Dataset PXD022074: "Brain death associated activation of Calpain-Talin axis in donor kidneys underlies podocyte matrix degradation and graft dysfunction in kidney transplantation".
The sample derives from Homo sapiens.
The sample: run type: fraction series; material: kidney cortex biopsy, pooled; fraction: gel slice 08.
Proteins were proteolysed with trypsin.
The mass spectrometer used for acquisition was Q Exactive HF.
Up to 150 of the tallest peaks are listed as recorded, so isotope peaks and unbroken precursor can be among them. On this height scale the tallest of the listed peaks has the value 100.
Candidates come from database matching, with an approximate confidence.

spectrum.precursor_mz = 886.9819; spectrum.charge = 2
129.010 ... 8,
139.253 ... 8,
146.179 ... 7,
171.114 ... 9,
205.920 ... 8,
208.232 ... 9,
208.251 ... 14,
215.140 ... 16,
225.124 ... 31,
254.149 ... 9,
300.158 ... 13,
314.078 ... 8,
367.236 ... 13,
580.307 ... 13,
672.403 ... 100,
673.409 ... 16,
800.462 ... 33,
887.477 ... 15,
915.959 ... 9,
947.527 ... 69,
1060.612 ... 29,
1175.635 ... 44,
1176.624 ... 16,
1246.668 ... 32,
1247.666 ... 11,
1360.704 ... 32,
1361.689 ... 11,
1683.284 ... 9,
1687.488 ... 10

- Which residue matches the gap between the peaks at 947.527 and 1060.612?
  Subtraction gives 113.085, which matches the residue mass of leucine or isoleucine (L/I) (113.084).

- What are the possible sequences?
  ELGLNADLFQPTSLVR 99%

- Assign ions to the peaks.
  - y6, 672.403
- y7, 800.462
- y8, 947.527
- y9, 1060.612
- y10, 1175.635
- y11, 1246.668
- y12, 1360.704
- b3, 300.158
- b2-18, 225.124
- b6-18, 580.307
- a2, 215.140
- LG internal, 171.114
- y6 M+1, 673.409
- y11 M+1, 1247.666

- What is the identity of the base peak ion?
  The ion at m/z 672.403 is y6, corresponding to the last 6 residues (PTSLVR), charge 1+.

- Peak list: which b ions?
  b3.